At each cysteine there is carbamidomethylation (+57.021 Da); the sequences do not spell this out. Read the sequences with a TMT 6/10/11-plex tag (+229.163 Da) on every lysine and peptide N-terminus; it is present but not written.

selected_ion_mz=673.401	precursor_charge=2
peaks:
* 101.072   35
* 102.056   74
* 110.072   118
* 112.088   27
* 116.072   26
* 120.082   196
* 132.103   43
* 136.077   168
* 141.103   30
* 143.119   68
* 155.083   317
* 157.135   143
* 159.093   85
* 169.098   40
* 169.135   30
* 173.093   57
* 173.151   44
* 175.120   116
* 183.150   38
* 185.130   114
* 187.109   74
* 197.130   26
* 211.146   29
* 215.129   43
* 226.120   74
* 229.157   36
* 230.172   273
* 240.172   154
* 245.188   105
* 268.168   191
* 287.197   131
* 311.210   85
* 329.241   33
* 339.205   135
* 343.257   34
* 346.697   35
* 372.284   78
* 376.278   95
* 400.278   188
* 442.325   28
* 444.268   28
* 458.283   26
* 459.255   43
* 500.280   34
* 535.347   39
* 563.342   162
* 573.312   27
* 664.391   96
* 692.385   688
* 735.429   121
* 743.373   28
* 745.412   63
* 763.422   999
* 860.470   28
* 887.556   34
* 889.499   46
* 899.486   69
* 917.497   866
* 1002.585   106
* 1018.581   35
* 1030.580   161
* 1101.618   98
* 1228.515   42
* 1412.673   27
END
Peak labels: 132.103: y1 +L, 245.188: y2 +L, 287.197: b1 +G, 400.278: b2 +I, 563.342: b3 +Y, 692.385: b4 +E, 763.422: b5 +A, 860.470: b6 +P, 917.497: b7 +G, 1030.580: b8 +L, 1101.618: b9 +A, 745.412: b5-H2O, 899.486: b7-H2O, 372.284: a2, 535.347: a3, 735.429: a5, 889.499: a7, 1002.585: a8, 664.391: parent-H2O^2, 141.103: AP-CO internal, 155.083: PG internal, 157.135: LA-CO internal, 169.098: AP internal, 185.130: LA internal, 226.120: APG internal, 268.168: PGL internal, 339.205: APGL internal, 102.056: Imm-E, 136.077: Imm-Y, 230.172: intact tag
Proposed sequence: GIYEAPGLALL
Reliability: high, 99%
PTMs: only the fixed ones
Chemical formula: C61[13C]4H105N12[15N]O17
Bonds covered: 10 of 10
Protein: Argininosuccinate synthase (argG, Q0JY61)
Protein positions: 290-300
Cleavage: one end was not made by the enzyme
Order not fixed by the main ion series: none

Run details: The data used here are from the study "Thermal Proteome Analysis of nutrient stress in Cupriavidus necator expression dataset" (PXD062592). The sample was prepared from Cupriavidus necator H16. Digested with trypsin. Measurements were performed with Q Exactive as the instrument. Processing: isotope clusters collapsed and converted to charge 1; other peaks left as measured.